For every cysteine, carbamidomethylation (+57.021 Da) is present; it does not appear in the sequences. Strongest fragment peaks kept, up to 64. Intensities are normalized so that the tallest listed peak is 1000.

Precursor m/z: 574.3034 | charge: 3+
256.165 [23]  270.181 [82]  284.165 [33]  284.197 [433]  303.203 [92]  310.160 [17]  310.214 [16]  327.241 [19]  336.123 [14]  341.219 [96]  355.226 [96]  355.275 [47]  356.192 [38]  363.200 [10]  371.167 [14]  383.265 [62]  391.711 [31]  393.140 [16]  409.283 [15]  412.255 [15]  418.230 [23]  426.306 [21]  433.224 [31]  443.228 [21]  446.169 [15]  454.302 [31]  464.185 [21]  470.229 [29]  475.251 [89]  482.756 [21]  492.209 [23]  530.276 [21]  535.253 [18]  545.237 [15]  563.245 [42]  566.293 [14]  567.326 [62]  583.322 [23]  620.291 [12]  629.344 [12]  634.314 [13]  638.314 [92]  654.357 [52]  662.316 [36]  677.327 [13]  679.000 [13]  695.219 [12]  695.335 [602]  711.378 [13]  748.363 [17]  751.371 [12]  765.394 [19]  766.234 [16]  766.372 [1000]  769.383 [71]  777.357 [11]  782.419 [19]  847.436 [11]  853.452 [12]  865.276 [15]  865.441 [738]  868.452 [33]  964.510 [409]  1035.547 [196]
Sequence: NQQVIQAAVDSPPTPR
How sure: probable, 90%
Alternative assignments: none
PTMs: none; Elemental formula: C73H121N23O25; Mass error: -1.2 ppm; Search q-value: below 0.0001; Source protein: ABC-three component systems C-terminal domain-containing protein (MXAN_1904, Q1DB24); Taxon: Myxococcus xanthus; Residues whose order the peaks leave open: N1-Q3, V4-I5, P12-R16
Peak labels: 769.383 y7, 567.326 y5, 654.357 y6, 356.192 y3-NH3, 284.165 y5^2+, 868.452 y8, 583.322 b5, 765.394 b7-NH3, 782.419 b7, 371.167 b3, 566.293 b5-NH3, 711.378 b6, 853.452 b8, 751.371 y7-H2O
Probable second peptide in the scan: IAVVAGYGDVGK (2+, m/z 574.82): 284.197 b3, 303.203 y3, 383.265 b4, 418.230 y4, 454.302 b5, 475.251 y5, 638.314 y6, 695.335 y7, 766.372 y8, 865.441 y9, 964.510 y10, 1035.547 y11

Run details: In terms of species, the sample is from Myxococcus xanthus. Conditions of this sample: material: cells; treatment: biotin 100 µM and cephalexin 35 µg/ml; time: 4 h; medium: 1% CTT liquid medium; extract: streptavidin enrichment of biotinylated proteins, on-bead tryptic digest. Protease used: trypsin. Setup: Orbitrap Exploris 480, HCD.